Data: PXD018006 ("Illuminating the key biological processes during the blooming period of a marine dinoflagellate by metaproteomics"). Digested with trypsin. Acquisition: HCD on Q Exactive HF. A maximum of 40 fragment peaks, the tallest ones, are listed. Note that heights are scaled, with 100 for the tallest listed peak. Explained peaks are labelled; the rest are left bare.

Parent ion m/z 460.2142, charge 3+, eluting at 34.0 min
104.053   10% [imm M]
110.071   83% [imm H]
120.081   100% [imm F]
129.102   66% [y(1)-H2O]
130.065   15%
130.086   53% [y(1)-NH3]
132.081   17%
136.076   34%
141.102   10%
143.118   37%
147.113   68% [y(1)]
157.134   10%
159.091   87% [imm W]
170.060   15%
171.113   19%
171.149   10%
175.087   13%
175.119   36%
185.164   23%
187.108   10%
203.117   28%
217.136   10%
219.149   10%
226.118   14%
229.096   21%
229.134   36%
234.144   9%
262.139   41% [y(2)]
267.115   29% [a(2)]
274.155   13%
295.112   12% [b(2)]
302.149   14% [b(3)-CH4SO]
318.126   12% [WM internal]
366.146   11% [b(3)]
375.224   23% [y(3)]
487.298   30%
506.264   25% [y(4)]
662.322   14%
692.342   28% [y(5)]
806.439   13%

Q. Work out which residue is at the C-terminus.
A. The residue is lysine (K).

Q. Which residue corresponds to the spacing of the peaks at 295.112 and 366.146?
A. That is a gap of 71.034, so it matches alanine (A) (residue mass 71.037).

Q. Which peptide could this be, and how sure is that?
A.
1. M(ox)FAPSHWMLDK 0.99